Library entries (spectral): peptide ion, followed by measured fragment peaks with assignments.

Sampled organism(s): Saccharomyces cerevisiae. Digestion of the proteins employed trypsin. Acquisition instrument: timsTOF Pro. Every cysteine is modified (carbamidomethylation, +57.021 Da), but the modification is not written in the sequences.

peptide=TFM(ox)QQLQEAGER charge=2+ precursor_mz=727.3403
221.128	43	a2
249.122	77	b2
276.102	39	M(ox)Q internal
316.135	26	?
317.129	33	?
333.164	50	?
339.087	28	?
361.182	98	y3
380.187	25	?
396.161	61	b3
397.167	69	?
413.178	30	?
432.219	251	y4
451.160	40	?
460.212	52	?
480.265	37	?
490.242	42	?
506.206	34	b4-18
519.227	29	?
524.213	55	b4
529.759	28	y9^2
530.265	29	y9^2 13C
541.240	117	?
561.263	323	y5
562.285	29	?
587.269	42	?
587.788	32	?
593.301	26	?
594.267	73	y10-18^2
603.283	406	y10^2
645.825	51	?
652.272	182	b5
656.289	30	?
669.285	40	?
673.241	30	?
675.326	57	?
677.813	45	?
685.317	34	?
686.340	48	?
687.326	56	?
689.318	437	y6
695.329	107	?
695.841	120	?
707.256	38	?
709.823	34	?
718.344	28	p-18^2
718.790	28	?
718.852	38	p-18^2 13C
719.345	54	?
720.336	41	?
729.268	66	?
765.357	145	b6
802.397	470	y7
910.374	27	?
913.426	36	y8-17
930.468	124	y8
1058.522	116	y9
1060.537	42	?
1141.542	186	?
1187.526	132	y10-18
1341.636	59	?
1435.638	211	?
1453.529	80	?
1453.669	999	p
P(correct): 0.99

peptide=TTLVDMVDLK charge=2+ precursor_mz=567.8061
215.137	151	TL internal
244.163	60	?
260.197	56	y2
298.173	359	b3-18
316.185	103	b3
317.179	59	?
320.153	61	?
325.151	112	?
328.184	155	LVD internal
340.151	62	?
342.545	49	?
346.141	68	VDM internal
371.227	56	?
375.222	280	y3
376.215	55	?
382.154	60	?
399.204	58	?
404.224	58	?
410.213	56	y7^2
415.236	68	?
415.249	48	b4
417.211	50	?
436.745	55	?
443.162	88	?
444.139	58	?
462.168	55	?
467.263	58	?
468.242	60	?
471.750	71	?
474.292	193	y4
479.253	86	?
479.271	81	?
498.208	59	?
503.313	65	?
511.308	61	?
517.295	127	?
527.780	58	?
536.785	130	?
537.291	188	?
558.801	193	p-18^2
560.232	121	?
564.343	48	?
574.254	63	?
605.332	263	y5
606.323	52	?
634.312	53	?
659.336	53	?
679.376	151	?
691.415	73	?
693.388	48	?
705.323	61	?
720.355	999	y6
722.341	86	?
727.327	49	?
733.390	57	?
765.444	68	?
776.473	137	?
813.387	120	?
819.425	681	y7
858.453	52	?
877.492	163	?
910.541	50	?
932.506	753	y8
1033.556	51	y9
P(correct): 0.99